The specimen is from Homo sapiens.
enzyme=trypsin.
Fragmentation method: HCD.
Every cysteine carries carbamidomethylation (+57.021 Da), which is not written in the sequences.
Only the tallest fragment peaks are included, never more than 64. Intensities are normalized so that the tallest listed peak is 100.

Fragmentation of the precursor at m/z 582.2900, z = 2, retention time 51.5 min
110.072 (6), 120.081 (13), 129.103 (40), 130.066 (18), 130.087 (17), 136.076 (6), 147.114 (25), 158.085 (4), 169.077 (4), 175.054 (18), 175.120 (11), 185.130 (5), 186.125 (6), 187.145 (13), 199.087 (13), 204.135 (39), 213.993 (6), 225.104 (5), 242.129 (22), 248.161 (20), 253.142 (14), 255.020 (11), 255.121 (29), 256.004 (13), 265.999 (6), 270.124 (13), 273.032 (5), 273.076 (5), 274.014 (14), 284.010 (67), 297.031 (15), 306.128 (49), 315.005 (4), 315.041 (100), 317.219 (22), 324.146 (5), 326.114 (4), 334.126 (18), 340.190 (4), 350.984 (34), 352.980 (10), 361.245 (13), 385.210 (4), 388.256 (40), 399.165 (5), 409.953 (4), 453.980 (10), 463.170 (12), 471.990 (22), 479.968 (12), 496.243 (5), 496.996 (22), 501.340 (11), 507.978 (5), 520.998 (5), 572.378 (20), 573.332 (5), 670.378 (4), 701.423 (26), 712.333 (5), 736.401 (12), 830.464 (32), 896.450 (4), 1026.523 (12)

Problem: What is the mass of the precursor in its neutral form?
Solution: 1162.565 Da. Working: subtract the proton mass 1.00728 from the m/z, then multiply by 2.

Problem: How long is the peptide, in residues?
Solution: 10 amino acid residues.

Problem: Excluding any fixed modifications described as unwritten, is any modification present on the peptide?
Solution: Yes, list oxidation on M1.

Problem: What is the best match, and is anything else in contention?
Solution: M[+15.9949]WEEAIALGK
Assignment confidence: 90%

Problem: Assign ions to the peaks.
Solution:
  129.103 y1-H2O
  130.087 y1-NH3
  147.114 y1
  186.125 y2-H2O
  204.135 y2
  270.124 b2-CH4SO
  306.128 a2
  317.219 y3
  334.126 b2
  385.210 int(EAIA)
  388.256 y4
  399.165 b3-CH4SO
  463.170 b3
  501.340 y5
  572.378 y6
  701.423 y7
  712.333 b6-CH4SO
  830.464 y8
  896.450 b8-CH4SO

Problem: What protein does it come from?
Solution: Dedicator of cytokinesis protein 1 (DOCK1, Q14185), residues 1289 to 1298.

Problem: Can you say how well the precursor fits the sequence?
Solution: Referenced to the computed m/z of 582.2919, the error is -3.3 ppm.

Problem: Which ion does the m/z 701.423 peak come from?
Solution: Peak at m/z 701.423, assigned y7: the last 7 residues (EAIALGK), charge 1+.